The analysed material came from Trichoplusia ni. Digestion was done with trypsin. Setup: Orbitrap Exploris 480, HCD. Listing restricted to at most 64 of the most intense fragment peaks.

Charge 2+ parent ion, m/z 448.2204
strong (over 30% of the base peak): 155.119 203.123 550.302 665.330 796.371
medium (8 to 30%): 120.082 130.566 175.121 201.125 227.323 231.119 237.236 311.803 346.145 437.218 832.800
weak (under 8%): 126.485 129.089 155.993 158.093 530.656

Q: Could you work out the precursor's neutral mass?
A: Taking the proton mass 1.00728 off the m/z and then multiplying by 2 gives 894.426 Da.

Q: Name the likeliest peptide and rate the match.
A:
  VMDLFDR 99%

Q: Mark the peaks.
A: Imm-F = 120.082 | y(1)-NH3 = 158.093 | y(1) = 175.121 | a(2) = 203.123 | b(2) = 231.119 | b(3) = 346.145 | y(3) = 437.218 | y(4) = 550.302 | y(5) = 665.330 | y(6) = 796.371

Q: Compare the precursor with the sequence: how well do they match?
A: The calculated m/z equals 448.2207; accordingly, the error equals -0.8 ppm.